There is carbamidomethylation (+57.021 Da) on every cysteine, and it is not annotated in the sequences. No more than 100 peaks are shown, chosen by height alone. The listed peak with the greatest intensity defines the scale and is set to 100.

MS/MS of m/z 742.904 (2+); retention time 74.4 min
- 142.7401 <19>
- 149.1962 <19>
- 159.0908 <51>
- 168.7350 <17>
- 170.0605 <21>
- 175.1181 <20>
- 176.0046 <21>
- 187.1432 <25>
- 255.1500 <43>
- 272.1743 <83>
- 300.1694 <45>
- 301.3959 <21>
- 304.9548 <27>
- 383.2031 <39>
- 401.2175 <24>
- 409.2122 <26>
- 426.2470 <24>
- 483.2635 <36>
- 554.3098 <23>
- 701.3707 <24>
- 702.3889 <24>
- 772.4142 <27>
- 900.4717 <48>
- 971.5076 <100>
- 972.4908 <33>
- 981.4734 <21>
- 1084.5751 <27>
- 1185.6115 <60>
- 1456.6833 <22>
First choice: WLTIAQAFAGPPGR (confident)
Molecular formula: C70H105N19O17 | Calculated monoisotopic mass: 1483.7936 Da | Intensity explained: 68%
Peak identities:
- y1 +R, 175.1181
- y4 +PPG, 426.2470
- y5 +G, 483.2635
- y6 +A, 554.3098
- y7 +F, 701.3707
- y8 +A, 772.4142
- y9 +Q, 900.4717
- y10 +A, 971.5076
- y11 +I, 1084.5751
- y12 +T, 1185.6115
- b2 +WL, 300.1694
- b3 +T, 401.2175
- y4-NH3, 409.2122
- b3-H2O, 383.2031
- a2, 272.1743
- immonium W, 159.0908

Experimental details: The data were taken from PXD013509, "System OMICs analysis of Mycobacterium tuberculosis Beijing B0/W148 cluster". The sample comes from Mycobacterium tuberculosis. Sample details: material: cells; medium: Middlebrook 7H9 with OADC; extract: whole-cell lysate, in-gel trypsin digest. The enzyme used for digestion was trypsin. Data acquired on Q Exactive.